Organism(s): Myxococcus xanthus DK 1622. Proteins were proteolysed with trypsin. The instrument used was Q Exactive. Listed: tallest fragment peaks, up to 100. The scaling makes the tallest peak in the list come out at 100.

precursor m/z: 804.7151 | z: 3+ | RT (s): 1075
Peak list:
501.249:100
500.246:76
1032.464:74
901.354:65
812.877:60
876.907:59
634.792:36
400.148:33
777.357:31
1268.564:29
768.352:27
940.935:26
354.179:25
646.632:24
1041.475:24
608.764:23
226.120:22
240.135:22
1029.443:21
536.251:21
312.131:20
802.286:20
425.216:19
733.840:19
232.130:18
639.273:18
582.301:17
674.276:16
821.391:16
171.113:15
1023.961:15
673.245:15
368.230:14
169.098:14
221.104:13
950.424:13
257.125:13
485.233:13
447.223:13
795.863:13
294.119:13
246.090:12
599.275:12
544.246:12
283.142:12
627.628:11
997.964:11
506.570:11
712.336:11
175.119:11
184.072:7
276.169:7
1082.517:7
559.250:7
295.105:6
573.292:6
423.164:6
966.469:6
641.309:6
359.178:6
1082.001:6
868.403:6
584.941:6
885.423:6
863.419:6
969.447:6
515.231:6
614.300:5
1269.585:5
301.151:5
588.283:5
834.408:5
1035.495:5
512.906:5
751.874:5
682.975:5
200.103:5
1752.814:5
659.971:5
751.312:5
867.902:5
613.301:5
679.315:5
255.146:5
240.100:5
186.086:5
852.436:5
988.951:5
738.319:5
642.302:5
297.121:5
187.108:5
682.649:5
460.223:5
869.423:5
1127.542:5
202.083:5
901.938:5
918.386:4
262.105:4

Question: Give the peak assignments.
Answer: 232.130 y3; 400.148 b3; 673.245 b6; 802.286 b7; 901.354 b8; 1029.443 b9; 515.231 b9^2+; 599.275 b11^2+; 1268.564 b12; 634.792 b12^2+; 733.840 b14^2+; 777.357 b15^2+; 812.877 b16^2+; 1752.814 b17; 876.907 b17^2+; 940.935 b18^2+; 969.447 b19^2+; 997.964 b20^2+; 1041.475 b21^2+; 1127.542 y13-NH3; 768.352 b15-H2O^2+; 867.902 b17-H2O^2+; 868.403 b17-NH3^2+; 988.951 b20-H2O^2+; 1032.464 b21-H2O^2+; 1082.001 b22-H2O^2+; 169.098 internal PA; 171.113 internal VA; 184.072 internal GGS-H2O; 186.086 internal QG; 187.108 internal SV; 200.103 internal AQ; 202.083 internal GGS; 240.135 internal PAA; 257.125 internal QQ; 301.151 internal GGSV; 368.230 internal KPAA; 485.233 internal PTSAQ

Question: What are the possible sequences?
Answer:
* MMHGTDEVKPAAPTSAQQGGSVAAA	99%